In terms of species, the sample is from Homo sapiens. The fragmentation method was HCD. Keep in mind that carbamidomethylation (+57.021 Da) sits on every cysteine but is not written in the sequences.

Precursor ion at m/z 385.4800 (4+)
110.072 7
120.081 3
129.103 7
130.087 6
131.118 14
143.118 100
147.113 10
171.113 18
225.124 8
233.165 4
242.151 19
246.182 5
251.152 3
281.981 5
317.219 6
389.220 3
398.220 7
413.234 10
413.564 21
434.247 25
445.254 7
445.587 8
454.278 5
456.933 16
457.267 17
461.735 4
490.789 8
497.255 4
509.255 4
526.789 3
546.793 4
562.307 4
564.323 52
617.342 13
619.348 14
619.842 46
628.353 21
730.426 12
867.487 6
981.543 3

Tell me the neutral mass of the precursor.
Applying (m/z − 1.00728) × 4 yields 1537.891 Da.

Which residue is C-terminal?
Lysine [K].

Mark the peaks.
H immonium (110.072); F immonium (120.081); y1-H2O (129.103); y1-NH3 (130.087); a2 (143.118); y1 (147.113); b2 (171.113); LQ internal (242.151); y2 (246.182); LH internal (251.152); y3 (317.219); LQF internal (389.220); FLH internal (398.220); y7++ (434.247); y4 (454.278); y11+++ (456.933); y11+++ M+1 (457.267); y8++ (490.789); y9++ (564.323); y5 (617.342); y10-NH3++ (619.842); y10++ (628.353); y6 (730.426); y7 (867.487)

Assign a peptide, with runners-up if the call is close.
1. GILQFLHIYHAVK (90%)

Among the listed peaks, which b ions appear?
b2.

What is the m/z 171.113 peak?
That's b2 at m/z 171.113, in other words the first 2 residues (GI), charge 1+.

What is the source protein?
Glutamate--cysteine ligase catalytic subunit (GCLC, P48506), residues 26 to 38.

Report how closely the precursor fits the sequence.
The m/z should be 385.4765 in theory, so the error is +9.1 ppm.